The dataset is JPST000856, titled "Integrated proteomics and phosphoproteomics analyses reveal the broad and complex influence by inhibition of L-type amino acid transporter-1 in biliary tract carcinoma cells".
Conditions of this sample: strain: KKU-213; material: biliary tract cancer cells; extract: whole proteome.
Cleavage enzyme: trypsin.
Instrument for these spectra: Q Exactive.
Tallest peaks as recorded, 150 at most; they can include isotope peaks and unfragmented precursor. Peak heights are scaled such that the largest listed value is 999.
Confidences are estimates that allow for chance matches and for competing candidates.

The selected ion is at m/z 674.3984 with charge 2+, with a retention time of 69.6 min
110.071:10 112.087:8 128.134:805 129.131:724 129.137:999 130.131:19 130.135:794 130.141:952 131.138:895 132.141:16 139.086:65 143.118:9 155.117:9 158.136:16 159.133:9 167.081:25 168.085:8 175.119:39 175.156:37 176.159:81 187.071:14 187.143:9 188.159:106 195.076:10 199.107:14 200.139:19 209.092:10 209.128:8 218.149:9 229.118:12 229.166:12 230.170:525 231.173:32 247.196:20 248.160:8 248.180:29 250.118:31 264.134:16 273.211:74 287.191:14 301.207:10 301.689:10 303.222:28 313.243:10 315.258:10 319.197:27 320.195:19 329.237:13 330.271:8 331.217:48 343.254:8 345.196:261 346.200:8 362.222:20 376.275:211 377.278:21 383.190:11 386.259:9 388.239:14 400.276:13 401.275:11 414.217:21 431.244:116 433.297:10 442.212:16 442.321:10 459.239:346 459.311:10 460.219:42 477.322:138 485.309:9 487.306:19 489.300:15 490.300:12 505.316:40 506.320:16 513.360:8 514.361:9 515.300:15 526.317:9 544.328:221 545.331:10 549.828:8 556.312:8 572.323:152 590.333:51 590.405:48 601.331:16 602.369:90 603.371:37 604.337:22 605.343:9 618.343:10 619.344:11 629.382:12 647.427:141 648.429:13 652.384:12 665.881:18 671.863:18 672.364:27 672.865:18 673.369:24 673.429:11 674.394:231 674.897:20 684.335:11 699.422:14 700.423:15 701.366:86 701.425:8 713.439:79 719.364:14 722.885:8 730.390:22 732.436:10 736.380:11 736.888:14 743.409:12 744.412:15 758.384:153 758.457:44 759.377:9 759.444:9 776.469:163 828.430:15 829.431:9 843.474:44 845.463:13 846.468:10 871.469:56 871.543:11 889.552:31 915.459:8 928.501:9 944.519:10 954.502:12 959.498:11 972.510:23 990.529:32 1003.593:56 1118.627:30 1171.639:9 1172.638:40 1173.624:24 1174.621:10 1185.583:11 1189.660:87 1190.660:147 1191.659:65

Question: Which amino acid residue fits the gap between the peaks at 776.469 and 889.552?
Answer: They sit 113.083 apart, and that matches leucine or isoleucine (L/I) (residue mass 113.084).

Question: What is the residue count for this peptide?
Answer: The peptide is 8 residues long.

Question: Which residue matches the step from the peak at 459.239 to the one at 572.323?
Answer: Gap 113.084: leucine or isoleucine (L/I), residue mass 113.084.

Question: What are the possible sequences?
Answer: (tmt)-DNLTAVEK(tmt)
Match confidence: very strong, 98%

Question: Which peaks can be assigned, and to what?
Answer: y1+ = 376.275; y2+ = 505.316; y5+ = 776.469; y6+ = 889.552; y7+ = 1003.593; b1+ = 345.196; b2+ = 459.239; b3+ = 572.323; b5+ = 744.412; b6+ = 843.474; b7+ = 972.510; y2-H2O+ = 487.306; y5-H2O+ = 758.457; y5-NH3+ = 759.444; y6-H2O+ = 871.543; b2-NH3+ = 442.212; b7-H2O+ = 954.502; a2+ = 431.244; a3+ = 544.328; a7+ = 944.519; precursor-NH3++ = 665.881; precursor++ = 674.394; whole tag = 230.170; reporter ion = 128.134; reporter ion = 129.131; reporter ion = 129.137; reporter ion = 130.131; reporter ion = 130.135; reporter ion = 130.141; reporter ion = 131.138; reporter ion M+1 = 132.141; whole tag M+1 = 231.173; b1+ M+1 = 346.200; y1+ M+1 = 377.278; y2+ M+1 = 506.320; a3+ M+1 = 545.331; precursor++ M+1 = 674.897

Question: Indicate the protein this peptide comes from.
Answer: Microtubule-associated protein 9 (MAP9, Q49MG5), residues 555 to 562.

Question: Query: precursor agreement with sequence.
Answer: The expected m/z is 674.3978, making the error +0.8 ppm.